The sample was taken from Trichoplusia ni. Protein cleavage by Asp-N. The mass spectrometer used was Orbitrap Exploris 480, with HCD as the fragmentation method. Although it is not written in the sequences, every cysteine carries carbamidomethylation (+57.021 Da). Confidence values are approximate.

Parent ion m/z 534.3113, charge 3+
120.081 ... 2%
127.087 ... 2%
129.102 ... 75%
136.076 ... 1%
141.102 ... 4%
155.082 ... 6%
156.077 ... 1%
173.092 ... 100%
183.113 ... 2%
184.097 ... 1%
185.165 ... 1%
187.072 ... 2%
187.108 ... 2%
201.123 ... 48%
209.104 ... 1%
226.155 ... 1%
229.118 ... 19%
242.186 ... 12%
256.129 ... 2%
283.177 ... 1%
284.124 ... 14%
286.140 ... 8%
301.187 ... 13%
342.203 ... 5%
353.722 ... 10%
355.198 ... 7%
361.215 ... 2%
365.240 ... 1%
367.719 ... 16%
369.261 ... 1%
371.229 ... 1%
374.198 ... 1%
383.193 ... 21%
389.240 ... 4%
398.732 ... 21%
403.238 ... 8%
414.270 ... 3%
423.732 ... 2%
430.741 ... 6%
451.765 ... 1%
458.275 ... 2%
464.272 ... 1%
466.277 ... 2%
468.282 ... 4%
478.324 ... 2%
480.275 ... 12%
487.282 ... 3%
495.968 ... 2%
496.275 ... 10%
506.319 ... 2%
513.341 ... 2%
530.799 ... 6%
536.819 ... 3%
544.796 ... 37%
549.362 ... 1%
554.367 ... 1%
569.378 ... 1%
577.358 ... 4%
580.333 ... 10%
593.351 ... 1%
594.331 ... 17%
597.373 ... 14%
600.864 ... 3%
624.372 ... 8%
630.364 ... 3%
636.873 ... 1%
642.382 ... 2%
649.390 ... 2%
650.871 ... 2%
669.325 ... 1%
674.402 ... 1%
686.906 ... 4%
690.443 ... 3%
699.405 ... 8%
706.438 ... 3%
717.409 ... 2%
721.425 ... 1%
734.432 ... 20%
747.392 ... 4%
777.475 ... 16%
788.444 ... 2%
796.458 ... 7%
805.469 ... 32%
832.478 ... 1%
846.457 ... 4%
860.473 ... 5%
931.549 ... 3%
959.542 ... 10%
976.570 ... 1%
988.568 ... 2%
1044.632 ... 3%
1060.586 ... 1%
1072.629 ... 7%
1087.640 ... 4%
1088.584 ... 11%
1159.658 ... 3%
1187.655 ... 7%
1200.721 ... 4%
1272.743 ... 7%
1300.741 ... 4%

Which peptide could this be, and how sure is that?
DLLVRHAPGEVIKPG 99%

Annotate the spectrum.
173.092 y2, 201.123 a2, 544.796 b10^2, 805.469 b7, 398.732 y8^2, 383.193 internal PGEV, 734.432 b6, 229.118 b2, 594.331 b11^2, 367.719 b6^2, 777.475 a7, 284.124 internal PGE, 597.373 b5, 301.187 y3, 480.275 b9^2, 242.186 internal IK, 1088.584 b10, 959.542 b9, 496.275 internal PGEVI, 286.140 internal GEV, 699.405 y7, 624.372 y6-H2O, 403.238 b7^2, 1187.655 b11, 796.458 y8, 1272.743 a12, 155.082 y2-H2O, 342.203 b3, 1300.741 b12, 686.906 y13^2, 931.549 a9, 1159.658 a11, 630.364 y12^2, 706.438 a6, 414.270 y4, 458.275 y13^3, 495.968 y14^3, 642.382 y6, 513.341 y5, 506.319 internal LVRH, 788.444 b7-NH3, 650.871 b12^2, 187.072 internal GE, 717.409 b6-NH3, 1060.586 a10, 369.261 internal LVR, 464.272 internal VRHA, 451.765 b8^2, 569.378 a5, 226.155 internal KP, 209.104 internal HA, 283.177 y3-H2O